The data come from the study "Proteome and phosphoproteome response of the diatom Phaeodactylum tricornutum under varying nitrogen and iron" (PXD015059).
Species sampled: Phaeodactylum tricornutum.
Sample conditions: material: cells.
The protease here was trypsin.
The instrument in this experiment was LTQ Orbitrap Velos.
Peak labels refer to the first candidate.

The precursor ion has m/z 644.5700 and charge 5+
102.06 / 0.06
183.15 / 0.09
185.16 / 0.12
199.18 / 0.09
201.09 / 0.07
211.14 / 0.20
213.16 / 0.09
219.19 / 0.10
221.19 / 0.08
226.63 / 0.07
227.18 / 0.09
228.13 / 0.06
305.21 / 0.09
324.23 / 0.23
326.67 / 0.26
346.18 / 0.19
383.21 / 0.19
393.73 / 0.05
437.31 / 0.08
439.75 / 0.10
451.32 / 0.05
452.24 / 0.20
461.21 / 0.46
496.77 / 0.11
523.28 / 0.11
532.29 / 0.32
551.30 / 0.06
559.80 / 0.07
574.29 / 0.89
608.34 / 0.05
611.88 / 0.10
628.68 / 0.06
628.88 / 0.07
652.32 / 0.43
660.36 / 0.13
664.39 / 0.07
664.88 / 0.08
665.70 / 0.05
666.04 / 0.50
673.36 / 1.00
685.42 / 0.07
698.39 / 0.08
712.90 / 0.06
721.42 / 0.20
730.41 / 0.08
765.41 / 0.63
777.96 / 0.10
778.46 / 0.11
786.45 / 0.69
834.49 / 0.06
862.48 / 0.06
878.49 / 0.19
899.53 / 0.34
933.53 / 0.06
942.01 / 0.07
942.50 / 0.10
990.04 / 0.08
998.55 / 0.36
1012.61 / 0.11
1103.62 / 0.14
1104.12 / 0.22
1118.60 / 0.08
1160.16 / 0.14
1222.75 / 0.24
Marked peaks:
E immonium	102.06
internal-LP-28	183.15
internal-IV-28	185.16
internal-LL-28	199.18
internal-AE	201.09
internal-LP	211.14
internal-IV	213.16
internal-LL	227.18
internal-LN	228.13
internal-LPL	324.23
y3	346.18
y7^2	393.73
internal-LPLL	437.31
b1	452.24
y4	461.21
b2	523.28
y5	574.29
y11^2	611.88
b3	652.32
y6	673.36
b4	765.41
y7	786.45
b5	878.49
y8	899.53
b12^2	942.01
b13-17^2	990.04
b13^2	998.55
y9	1012.61
b15^2	1103.62
b15^2 M+1	1104.12
b16^2	1160.16
y11	1222.75
Candidate: [iTRAQ8plex]-M[Oxidation]AELLNAASK[iTRAQ8plex]DNLPLLIIVIDNGR isolated at M+1
Match confidence: strong
Competing matches: -
PTMs: an iTRAQ 8-plex tag on the N-terminus, oxidation on M1 and an iTRAQ 8-plex tag on K10
Molecular formula: C128[13C]14H245N37[15N]2O42S
Calculated monoisotopic mass: 3216.8365 Da
Intensity explained: 69%
Species: Phaeodactylum tricornutum